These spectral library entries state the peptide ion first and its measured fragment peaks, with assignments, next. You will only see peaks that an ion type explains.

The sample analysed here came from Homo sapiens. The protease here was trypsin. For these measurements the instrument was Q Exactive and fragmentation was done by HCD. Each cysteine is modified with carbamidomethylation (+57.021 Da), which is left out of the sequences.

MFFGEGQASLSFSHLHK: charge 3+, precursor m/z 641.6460
101.071 5 = Imm-Q
102.055 6 = Imm-E
104.053 40 = Imm-M
110.071 39 = Imm-H
120.081 95 = Imm-F
129.102 15 = y1-H2O+
130.086 8 = y1-NH3+
147.113 12 = y1+
169.060 4 = GE-H2O internal
177.102 4 = FG-CO internal
186.087 9 = GQ internal
187.071 10 = GE internal
205.097 10 = FG internal
244.092 5 = GEG internal
251.121 100 = a2+
251.150 4 = HL internal
266.161 8 = y2-H2O+
267.149 9 = FF-CO internal
279.116 28 = b2+
284.171 16 = y2+
295.144 4 = FF internal
334.139 8 = FGE internal
397.254 6 = y3+
534.313 5 = y4+
621.342 16 = y5+
656.344 7 = y12++
749.374 12 = y14++
768.414 10 = y6+
822.909 12 = y15++
837.431 5 = y7-H2O+
855.445 32 = y7+
968.531 14 = y8+
1055.562 30 = y9+
1108.587 5 = y10-H2O+
1126.599 24 = y10+
1311.678 5 = y12+
How sure: confident

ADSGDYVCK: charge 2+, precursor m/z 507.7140
117.066 5 = SG-CO internal
129.102 34 = y1-H2O+
130.086 14 = y1-NH3+
133.043 9 = Imm-C(cam)
136.076 13 = Imm-Y
145.061 8 = SG internal
147.113 23 = y1+
159.076 46 = a2+
175.071 7 = DS-CO internal
187.071 56 = b2+
203.066 6 = DS internal
235.144 3 = YV-CO internal
242.077 8 = DSG-H2O internal
251.103 4 = DY-CO internal
260.087 17 = DSG internal
260.106 7 = VC internal
263.138 3 = YV internal
279.098 7 = DY internal
289.132 12 = y2-H2O+
290.116 7 = y2-NH3+
307.143 100 = y2+
313.113 4 = b4-H2O+
336.119 7 = GDY internal
375.114 4 = DSGD internal
378.165 3 = DYV internal
406.211 30 = y3+
423.147 9 = SGDY internal
428.139 5 = b5-H2O+
435.187 3 = GDYV internal
463.189 6 = y8-H2O++
569.274 40 = y4+
684.301 24 = y5+
741.322 39 = y6+
810.344 3 = y7-H2O+
828.353 62 = y7+
925.369 8 = y8-H2O+
943.379 20 = y8+
How sure: confident

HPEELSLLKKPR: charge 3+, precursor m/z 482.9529
102.055 2 = Imm-E
110.071 100 = Imm-H
157.108 2 = y1-H2O+
173.128 2 = LS-CO internal
175.119 11 = y1+
199.108 7 = PE-CO internal
201.123 2 = LS internal
227.102 12 = PE internal
235.119 15 = b2+
242.186 2 = LK internal
255.145 4 = y2-NH3+
256.171 4 = y4-NH3++
257.197 2 = KK internal
259.092 3 = EE internal
264.684 7 = y4++
272.171 21 = y2+
321.226 6 = y5++
346.150 5 = b3-H2O+
356.145 16 = PEE internal
377.767 2 = y6++
383.239 2 = y3-NH3+
400.266 30 = y3+
421.283 3 = y7++
437.265 17 = y11+++
469.229 6 = PEEL internal
475.193 2 = b4-H2O+
476.949 24 = precursor-H2O+++
477.826 4 = y8++
493.204 5 = b4+
511.333 2 = y4-NH3+
528.361 54 = y4+
533.342 3 = y9-H2O++
542.348 9 = y9++
556.261 4 = PEELS internal
588.278 2 = b5-H2O+
597.863 4 = y10-H2O++
606.285 6 = b5+
606.868 14 = y10++
641.444 32 = y5+
646.390 3 = y11-H2O++
655.394 50 = y11++
669.345 2 = PEELSL internal
675.308 18 = b6-H2O+
693.318 13 = b6+
754.527 12 = y6+
778.409 4 = a7+
788.393 16 = b7-H2O+
806.403 11 = b7+
841.560 19 = y7+
901.475 3 = b8-H2O+
919.485 4 = b8+
954.643 10 = y8+
1083.686 11 = y9+
1212.726 6 = y10+
How sure: confident

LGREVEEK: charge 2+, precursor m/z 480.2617
101.108 1 = Imm-K
102.055 16 = Imm-E
112.087 8 = Imm-R-NH3
129.102 63 = y1-H2O+
130.086 39 = y1-NH3+
147.113 45 = y1+
171.112 3 = b2+
258.145 41 = y2-H2O+
276.155 28 = y2+
310.187 3 = b3-NH3+
327.213 6 = b3+
342.686 2 = b6++
387.187 5 = y3-H2O+
405.196 4 = y3+
428.260 4 = a4+
456.258 10 = b4+
504.265 3 = y4+
527.330 13 = a5+
555.324 18 = b5+
633.307 1 = y5+
656.371 28 = a6+
666.353 2 = b6-H2O+
684.366 100 = b6+
785.416 32 = a7+
795.398 2 = b7-H2O+
813.408 60 = b7+
828.418 2 = y7-H2O+
829.406 5 = y7-NH3+
846.432 6 = y7+
How sure: confident

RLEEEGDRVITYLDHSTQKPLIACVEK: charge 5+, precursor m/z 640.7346
101.071 5 = Imm-Q
102.055 8 = Imm-E
110.071 36 = Imm-H
129.102 50 = y1-H2O+
130.086 15 = y1-NH3+
136.076 18 = Imm-Y
147.113 19 = y1+
183.149 23 = PL-CO internal
187.144 8 = IT-CO internal
211.144 19 = PL internal
215.139 12 = IT internal
232.075 5 = AC internal
258.145 8 = y2-H2O+
276.155 8 = y2+
324.228 6 = PLI internal
375.223 5 = y3+
399.234 5 = b3+
465.259 37 = y8++
493.238 7 = b8++
504.272 15 = y13+++
528.278 9 = b4+
535.253 16 = y4+
599.314 7 = b10++
606.290 50 = y5+
609.638 15 = b15+++
637.132 19 = precursor-H2O^5
637.331 34 = precursor-NH3^5
637.532 33 = precursor-NH3^5 13C
637.731 23 = precursor-NH3^5 13C2
637.932 6 = precursor-NH3^5 13C3
638.648 12 = b16+++
649.839 24 = b11++
657.321 7 = b5+
672.333 10 = b17+++
687.376 16 = y12++
715.017 22 = b18+++
719.374 69 = y6+
731.368 32 = b12++
755.905 7 = y13++
756.406 8 = y13++ 13C
757.715 37 = b19+++
787.911 13 = b13++
790.070 6 = b20+++
813.417 10 = y14++
827.761 9 = b21+++
829.366 8 = b7+
832.458 27 = y7+
845.424 100 = b14++
913.954 9 = b15++
929.511 54 = y8+
942.477 4 = b24+++
957.469 5 = b16++
1072.026 6 = b18++
How sure: confident